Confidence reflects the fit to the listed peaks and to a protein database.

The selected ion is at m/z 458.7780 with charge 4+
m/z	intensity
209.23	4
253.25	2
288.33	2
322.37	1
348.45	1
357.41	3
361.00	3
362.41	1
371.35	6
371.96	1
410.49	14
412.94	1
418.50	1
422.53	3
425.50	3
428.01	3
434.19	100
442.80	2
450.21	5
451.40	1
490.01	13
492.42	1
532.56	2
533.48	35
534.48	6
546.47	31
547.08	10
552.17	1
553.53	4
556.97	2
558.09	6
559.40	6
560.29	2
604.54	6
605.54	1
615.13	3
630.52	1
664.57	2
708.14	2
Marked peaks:
361.00,y3++
425.50,y4++
490.01,y5++
546.47,y6++
615.13,y7++
410.49,y7+++
434.19,y8+++
708.14,y9++
533.48,b2
371.35,b4++
534.48,b2 isotope
Best match: (tmtpro)-LDAHIEELK(tmtpro)R (99%)
Formula: C69[13C]14H140N18[15N]4O23
Bond coverage: 7 of 9
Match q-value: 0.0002
Protein match: Centrosomal protein of 63 kDa (CEP63, Q96MT8)
Position in protein: 681-690
Order not fixed by the main ion series: L8-R10

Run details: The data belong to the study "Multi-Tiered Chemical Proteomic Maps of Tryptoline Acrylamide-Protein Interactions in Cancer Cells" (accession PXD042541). The biological source of the sample is Homo sapiens. Human cancer cells treated with alkynylated stereoprobes; labelled proteins enriched and analysed by multiplexed chemoproteomic LC-MS/MS on Orbitrap Fusion/Eclipse. Conditions of this sample: strain: Ramos; material: cells. The digesting enzyme was trypsin. Precursor fragmentation: CID. MS2 resolution: low (0.5 m/z tolerance).